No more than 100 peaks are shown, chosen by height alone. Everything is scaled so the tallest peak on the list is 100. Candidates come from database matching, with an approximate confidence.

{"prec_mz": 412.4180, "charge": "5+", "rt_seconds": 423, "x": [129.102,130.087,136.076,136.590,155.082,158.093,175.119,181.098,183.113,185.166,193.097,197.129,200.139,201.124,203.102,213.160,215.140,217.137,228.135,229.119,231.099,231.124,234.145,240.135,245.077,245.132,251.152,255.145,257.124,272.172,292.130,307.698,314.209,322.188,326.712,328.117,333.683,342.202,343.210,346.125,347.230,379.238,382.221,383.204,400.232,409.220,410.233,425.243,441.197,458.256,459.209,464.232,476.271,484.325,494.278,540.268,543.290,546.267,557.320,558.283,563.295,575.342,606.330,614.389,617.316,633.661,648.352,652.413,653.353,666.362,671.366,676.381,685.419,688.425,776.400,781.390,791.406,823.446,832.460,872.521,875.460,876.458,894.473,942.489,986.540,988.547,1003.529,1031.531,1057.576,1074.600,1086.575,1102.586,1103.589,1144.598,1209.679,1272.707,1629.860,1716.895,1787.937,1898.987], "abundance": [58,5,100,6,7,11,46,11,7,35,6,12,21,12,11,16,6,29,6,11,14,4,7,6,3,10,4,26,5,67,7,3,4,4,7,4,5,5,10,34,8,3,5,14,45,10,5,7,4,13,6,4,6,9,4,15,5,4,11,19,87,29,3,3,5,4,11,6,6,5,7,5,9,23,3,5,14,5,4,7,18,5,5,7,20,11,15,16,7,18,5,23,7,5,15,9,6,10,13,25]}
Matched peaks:
- 175.119: y1
- 322.188: y2
- 409.220: y3
- 666.362: y5
- 333.683: y5++
- 781.390: y6
- 894.473: y7
- 1031.531: y8
- 1272.707: y10
- 1629.860: y13
- 1716.895: y14
- 1787.937: y15
- 942.489: b17++
- 158.093: y1-NH3
- 648.352: y5-H2O
- 1898.987: y16-NH3
Suggested sequence: AAQASDLEKIHLDEKSFR (good, 90%)
Chemical formula: C89H144N26O30 | Calculated monoisotopic mass: 2057.0542 Da | Share of listed intensity explained: 14%
Another precursor seems to contribute: VLTEDIYQPR/3 at m/z 411.89, with b2 213.160, y2 272.172, b3 314.209, y3 400.232, b5 558.283, y4 563.295, b6 671.366, y5 676.381, y6 791.406

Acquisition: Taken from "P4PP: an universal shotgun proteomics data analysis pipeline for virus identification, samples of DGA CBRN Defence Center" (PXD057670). The protein sample was treated with trypsin for digestion. Note that the instrument was Q Exactive.